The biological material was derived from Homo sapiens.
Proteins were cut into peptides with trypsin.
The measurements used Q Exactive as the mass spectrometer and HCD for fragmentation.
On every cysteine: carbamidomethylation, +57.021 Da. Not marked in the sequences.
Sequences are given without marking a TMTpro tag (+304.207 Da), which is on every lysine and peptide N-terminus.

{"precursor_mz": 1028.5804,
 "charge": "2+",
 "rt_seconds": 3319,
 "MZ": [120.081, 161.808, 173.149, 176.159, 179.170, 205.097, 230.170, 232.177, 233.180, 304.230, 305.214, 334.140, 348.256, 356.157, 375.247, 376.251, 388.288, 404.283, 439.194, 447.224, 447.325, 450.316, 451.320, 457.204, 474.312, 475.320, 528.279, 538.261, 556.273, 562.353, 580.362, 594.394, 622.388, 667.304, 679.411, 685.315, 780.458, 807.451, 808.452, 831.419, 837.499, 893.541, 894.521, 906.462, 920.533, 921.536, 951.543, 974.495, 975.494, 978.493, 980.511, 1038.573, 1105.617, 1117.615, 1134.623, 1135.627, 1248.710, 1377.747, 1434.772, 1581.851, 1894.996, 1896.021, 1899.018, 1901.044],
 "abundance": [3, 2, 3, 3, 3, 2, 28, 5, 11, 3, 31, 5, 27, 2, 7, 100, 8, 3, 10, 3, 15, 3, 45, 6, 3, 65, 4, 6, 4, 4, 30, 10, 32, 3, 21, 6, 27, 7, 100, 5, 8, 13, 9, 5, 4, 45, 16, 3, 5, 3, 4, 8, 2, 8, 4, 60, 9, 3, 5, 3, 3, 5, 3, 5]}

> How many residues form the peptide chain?
Residues: 15.

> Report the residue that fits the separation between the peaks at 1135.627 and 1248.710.
With a residue mass of 113.084, leucine or isoleucine (L/I) matches the gap of 113.083.

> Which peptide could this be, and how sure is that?
AVFGELPSGGGTVEK [99%]

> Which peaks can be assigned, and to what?
120.081 (immonium F); 205.097 (int(FG)); 305.214 (intact tag); 334.140 (int(FGE)); 348.256 (a1); 356.157 (int(PSGGG)); 376.251 (b1); 447.224 (int(FGEL)); 447.325 (a2); 451.320 (y1); 457.204 (int(PSGGGT)); 475.320 (b2); 562.353 (y2-H2O); 580.362 (y2); 594.394 (a3); 622.388 (b3); 679.411 (b4); 780.458 (a5); 808.452 (b5); 837.499 (y5); 893.541 (a6); 894.521 (y6); 921.536 (b6); 951.543 (y7); 1038.573 (y8); 1105.617 (b8); 1117.615 (y9-H2O); 1135.627 (y9); 1248.710 (y10); 1434.772 (y12); 1581.851 (y13)

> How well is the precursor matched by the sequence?
The mass error is -1.7 ppm, as the calculated m/z is 1028.5822.